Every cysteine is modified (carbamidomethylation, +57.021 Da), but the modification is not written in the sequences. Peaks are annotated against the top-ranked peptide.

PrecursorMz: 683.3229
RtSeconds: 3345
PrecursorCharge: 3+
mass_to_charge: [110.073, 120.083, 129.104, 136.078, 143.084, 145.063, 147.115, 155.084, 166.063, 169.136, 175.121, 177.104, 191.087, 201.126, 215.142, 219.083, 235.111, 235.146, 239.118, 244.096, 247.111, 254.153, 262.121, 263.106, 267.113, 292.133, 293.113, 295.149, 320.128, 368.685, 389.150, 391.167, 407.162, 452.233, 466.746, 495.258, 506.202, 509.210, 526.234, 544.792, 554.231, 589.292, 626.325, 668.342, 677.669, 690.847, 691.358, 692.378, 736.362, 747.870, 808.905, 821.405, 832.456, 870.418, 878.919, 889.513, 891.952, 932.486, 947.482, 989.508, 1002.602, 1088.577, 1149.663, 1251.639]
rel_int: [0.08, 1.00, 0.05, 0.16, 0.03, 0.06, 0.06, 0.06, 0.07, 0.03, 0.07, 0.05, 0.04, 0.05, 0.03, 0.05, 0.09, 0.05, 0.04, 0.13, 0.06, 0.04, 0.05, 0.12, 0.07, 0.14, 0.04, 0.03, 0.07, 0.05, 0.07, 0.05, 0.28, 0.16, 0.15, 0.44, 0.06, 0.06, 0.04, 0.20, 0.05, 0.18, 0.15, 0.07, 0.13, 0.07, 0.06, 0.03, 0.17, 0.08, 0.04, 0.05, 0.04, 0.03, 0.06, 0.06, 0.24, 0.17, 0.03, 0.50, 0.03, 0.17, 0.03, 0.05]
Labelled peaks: 175.121 is y1; 452.233 is y4; 589.292 is y5; 295.149 is y5(2+); 736.362 is y6; 368.685 is y6(2+); 932.486 is y8; 466.746 is y8(2+); 989.508 is y9; 495.258 is y9(2+); 1088.577 is y10; 544.792 is y10(2+); 1251.639 is y11; 626.325 is y11(2+); 690.847 is y12(2+); 747.870 is y13(2+); 821.405 is y14(2+); 878.919 is y15(2+); 145.063 is b2; 292.133 is b3; 407.162 is b4; 554.231 is b5; 389.150 is b4-H2O; 526.234 is a5; 155.084 is internal GP; 235.111 is internal FD-CO; 244.096 is internal NE; 254.153 is internal VGP; 262.121 is internal FN; 263.106 is internal FD; 320.128 is internal GFD; 391.167 is internal FNE; 110.073 is immonium H; 120.083 is immonium F; 136.078 is immonium Y
Candidates:
  SGFDFNEYVGPVFHGGYR 99%
Mods: none
Formula: C96H126N24O27
Precursor error: +11.9 ppm
Explained intensity: 76%
Observed mass: 2046.947 Da

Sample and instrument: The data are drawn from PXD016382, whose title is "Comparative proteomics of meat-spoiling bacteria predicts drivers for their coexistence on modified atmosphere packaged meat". Sample conditions: material: bacterial cells; medium: meat simulation medium; time: exponential growth phase. Protease: trypsin. Setup: Q Exactive HF-X, HCD.